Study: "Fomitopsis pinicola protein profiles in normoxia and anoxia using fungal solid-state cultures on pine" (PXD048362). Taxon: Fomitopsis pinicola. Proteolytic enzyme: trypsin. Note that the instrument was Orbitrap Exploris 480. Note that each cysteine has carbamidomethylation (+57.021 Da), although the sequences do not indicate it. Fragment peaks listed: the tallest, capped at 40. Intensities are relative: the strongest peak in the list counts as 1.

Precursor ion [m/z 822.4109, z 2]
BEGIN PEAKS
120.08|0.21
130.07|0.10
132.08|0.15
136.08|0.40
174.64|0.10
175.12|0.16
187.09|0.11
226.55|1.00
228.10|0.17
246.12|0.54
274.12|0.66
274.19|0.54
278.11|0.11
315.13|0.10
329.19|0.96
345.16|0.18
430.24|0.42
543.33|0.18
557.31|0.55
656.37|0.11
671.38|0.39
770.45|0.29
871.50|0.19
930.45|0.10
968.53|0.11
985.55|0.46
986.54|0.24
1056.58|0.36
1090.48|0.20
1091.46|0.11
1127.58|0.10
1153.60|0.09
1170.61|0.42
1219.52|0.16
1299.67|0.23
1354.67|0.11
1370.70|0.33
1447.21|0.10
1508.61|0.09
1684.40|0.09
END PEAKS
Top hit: SWAENANTVQLTPGR (very high)
Calculated monoisotopic mass: 1642.8063 Da; Matched intensity: 56%; Backbone bonds with an ion: 12 of 14; Neutral mass: 1642.807 Da; Order not fixed by the main ion series: S1-W2, P13-G14
Explained peaks:
m/z 175.12: y1
m/z 246.12: a2
m/z 274.12: b2
m/z 315.13: internal-AEN
m/z 329.19: y3
m/z 345.16: b3
m/z 430.24: y4
m/z 543.33: y5
m/z 671.38: y6
m/z 770.45: y7
m/z 871.50: y8
m/z 968.53: y9-17
m/z 985.55: y9
m/z 1056.58: y10
m/z 1153.60: y11-17
m/z 1170.61: y11
m/z 1299.67: y12
m/z 1370.70: y13
Likely interfering peptide: GGYFECCNVPADVR, charge 2, m/z 822.35; its peaks: y2 274.19, y5 557.31, y6 656.37, y8 930.45, y9 1090.48, y10 1219.52